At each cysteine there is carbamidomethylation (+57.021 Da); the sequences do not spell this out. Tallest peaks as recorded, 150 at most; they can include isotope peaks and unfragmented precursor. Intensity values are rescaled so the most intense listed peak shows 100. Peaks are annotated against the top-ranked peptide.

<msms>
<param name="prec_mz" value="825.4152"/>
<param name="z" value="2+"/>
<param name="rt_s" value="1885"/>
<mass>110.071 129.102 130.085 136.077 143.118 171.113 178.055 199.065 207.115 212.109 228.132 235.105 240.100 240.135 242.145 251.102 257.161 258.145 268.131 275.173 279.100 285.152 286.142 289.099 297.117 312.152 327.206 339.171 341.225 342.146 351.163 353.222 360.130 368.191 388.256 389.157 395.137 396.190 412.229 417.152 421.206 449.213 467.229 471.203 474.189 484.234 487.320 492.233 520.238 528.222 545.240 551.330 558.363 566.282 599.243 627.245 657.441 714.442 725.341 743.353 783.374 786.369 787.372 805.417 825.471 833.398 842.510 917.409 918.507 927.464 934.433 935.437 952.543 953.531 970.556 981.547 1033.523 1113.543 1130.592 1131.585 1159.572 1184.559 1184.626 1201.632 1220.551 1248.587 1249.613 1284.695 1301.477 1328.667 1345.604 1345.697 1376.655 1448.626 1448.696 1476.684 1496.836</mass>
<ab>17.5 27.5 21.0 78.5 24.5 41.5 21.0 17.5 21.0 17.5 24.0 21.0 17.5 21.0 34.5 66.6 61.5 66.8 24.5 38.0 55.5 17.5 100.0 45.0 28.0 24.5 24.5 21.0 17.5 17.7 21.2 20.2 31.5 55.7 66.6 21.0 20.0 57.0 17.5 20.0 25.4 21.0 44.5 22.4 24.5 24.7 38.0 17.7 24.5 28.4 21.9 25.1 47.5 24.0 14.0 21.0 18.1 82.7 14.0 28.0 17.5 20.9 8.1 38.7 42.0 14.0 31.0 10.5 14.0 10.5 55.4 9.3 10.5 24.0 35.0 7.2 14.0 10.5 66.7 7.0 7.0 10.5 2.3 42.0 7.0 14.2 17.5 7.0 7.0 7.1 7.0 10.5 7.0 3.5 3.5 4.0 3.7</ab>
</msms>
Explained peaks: 275.173 (y2), 388.256 (y3), 487.320 (y4), 558.363 (y5), 657.441 (y6), 714.442 (y7), 842.510 (y8), 970.556 (y9), 1130.592 (y10), 1201.632 (y11), 171.113 (b2), 286.142 (b3), 520.238 (b5), 129.102 (y1-H2O), 130.085 (y1-NH3), 257.161 (y2-H2O), 953.531 (y9-NH3), 1184.626 (y11-NH3), 268.131 (b3-H2O), 143.118 (a2), 258.145 (a3), 228.132 (int. GVA), 395.137 (int. YAC), 417.152 (int. CQQ), 136.077 (immonium Y)
Likeliest peptide: GLDYACQQGVAVLQK (0.99)
Calculated monoisotopic mass: 1648.8243 Da | Error: -5.1 ppm | Share of listed intensity explained: 41% | Bond coverage: 12 of 14 | Measured neutral mass: 1648.816 Da | Residues the ladder does not order: G1-L2, Q14-K15

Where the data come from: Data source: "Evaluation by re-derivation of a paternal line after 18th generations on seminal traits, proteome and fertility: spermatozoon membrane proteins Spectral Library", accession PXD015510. The sample derives from Oryctolagus cuniculus cuniculus. For digestion, trypsin was used. The spectra were recorded on TripleTOF 5600.